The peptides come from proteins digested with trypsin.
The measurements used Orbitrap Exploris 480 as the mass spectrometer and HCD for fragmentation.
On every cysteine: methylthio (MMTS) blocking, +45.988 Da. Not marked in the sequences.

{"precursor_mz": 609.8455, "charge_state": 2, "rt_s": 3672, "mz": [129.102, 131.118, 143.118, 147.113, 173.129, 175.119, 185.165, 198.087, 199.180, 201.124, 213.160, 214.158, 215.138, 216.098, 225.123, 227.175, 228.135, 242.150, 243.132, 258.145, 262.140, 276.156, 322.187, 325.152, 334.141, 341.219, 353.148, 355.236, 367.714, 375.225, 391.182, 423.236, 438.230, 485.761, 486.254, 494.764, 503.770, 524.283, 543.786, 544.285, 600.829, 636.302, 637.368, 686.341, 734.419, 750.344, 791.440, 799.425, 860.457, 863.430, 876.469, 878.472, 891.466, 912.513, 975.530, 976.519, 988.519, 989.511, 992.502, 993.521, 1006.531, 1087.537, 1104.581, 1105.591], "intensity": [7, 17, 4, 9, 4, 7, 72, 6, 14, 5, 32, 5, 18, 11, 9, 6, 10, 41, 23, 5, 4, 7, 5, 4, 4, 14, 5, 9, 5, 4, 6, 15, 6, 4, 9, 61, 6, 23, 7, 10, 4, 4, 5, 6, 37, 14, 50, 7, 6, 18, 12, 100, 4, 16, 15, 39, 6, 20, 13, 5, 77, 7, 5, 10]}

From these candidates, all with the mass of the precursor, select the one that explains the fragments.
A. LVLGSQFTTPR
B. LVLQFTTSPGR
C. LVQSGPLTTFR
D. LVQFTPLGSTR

LVQSGPLTTFR, labeled C.

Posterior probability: 99%
Marked peaks:
* 878.47 = y8
* 1006.53 = y9
* 185.17 = a2
* 494.76 = y9-H2O++
* 791.44 = y7
* 734.42 = y6
* 213.16 = b2
* 524.28 = y4
* 989.51 = y9-NH3
* 215.14 = int(LT)
* 423.24 = y3
* 341.22 = b3
* 216.10 = int(QS)
* 228.14 = int(VQ)
* 1105.59 = y10
* 175.12 = y1
* 988.52 = y9-H2O
* 198.09 = int(QS-H2O)
* 860.46 = y8-H2O
* 503.77 = y9++
* 367.71 = y6++
* 322.19 = y2
* 637.37 = y5